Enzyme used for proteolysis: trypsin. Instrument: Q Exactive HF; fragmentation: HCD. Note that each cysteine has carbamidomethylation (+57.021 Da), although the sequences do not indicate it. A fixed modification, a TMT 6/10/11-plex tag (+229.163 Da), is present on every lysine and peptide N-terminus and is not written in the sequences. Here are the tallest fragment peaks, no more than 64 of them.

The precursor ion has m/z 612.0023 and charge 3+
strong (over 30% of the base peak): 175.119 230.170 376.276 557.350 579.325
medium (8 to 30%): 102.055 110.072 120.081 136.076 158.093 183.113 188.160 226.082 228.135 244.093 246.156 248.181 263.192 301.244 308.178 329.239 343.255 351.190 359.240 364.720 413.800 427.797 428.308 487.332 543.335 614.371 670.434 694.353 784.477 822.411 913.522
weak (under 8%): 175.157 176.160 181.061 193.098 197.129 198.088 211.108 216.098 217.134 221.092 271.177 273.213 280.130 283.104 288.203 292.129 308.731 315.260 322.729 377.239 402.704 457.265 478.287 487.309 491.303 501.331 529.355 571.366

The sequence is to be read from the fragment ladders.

The precursor m/z of 612.0023 at charge 3+ translates to a neutral mass of 1832.985 Da.

For the y series, read from the C-terminus and start from water plus a proton (19.018):
y1 175.119: +156.101 = R
y2 288.203: +113.084 = L/I
y3 359.240: +71.037 = A
y5 579.325: +220.085 = a gap that may be G + Y (this step gives no order)
y6 694.353: +115.028 = D
y7 822.411: +128.058 = Q
Remainder from the last y ion to MH+: 1011.58 = an unread stretch

b ions, from the N-terminus, starting at a proton (1.007):
b1 329.239: +328.232 = V with the terminal +229.16
b2 428.308: +99.069 = V
b3 557.350: +129.042 = E
b4 670.434: +113.084 = L/I
b5 784.477: +114.043 = N
b6 913.522: +129.045 = E

The complement of y 822.411 lies 99.07 from b 913.522: V

What the steps support is VVELNEVQD[220.085]ALR; they leave the rest open. Read L as L or I.

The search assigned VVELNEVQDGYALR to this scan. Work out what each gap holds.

220.085 = GY (calculated 220.085)
Whole peptide: calculated 1832.984 Da, measured 1832.985.

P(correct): 99%
Fragment ions: 102.055 is immonium E, 136.076 is immonium Y, 158.093 is y1-NH3, 175.119 is y1, 230.170 is cleaved tag, 271.177 is y2-NH3, 288.203 is y2, 292.129 is internal-GYA, 301.244 is a1, 329.239 is b1, 359.240 is y3, 402.704 is y7-H2O++, 428.308 is b2, 529.355 is a3, 557.350 is b3, 579.325 is y5, 670.434 is b4, 694.353 is y6, 784.477 is b5, 822.411 is y7, 913.522 is b6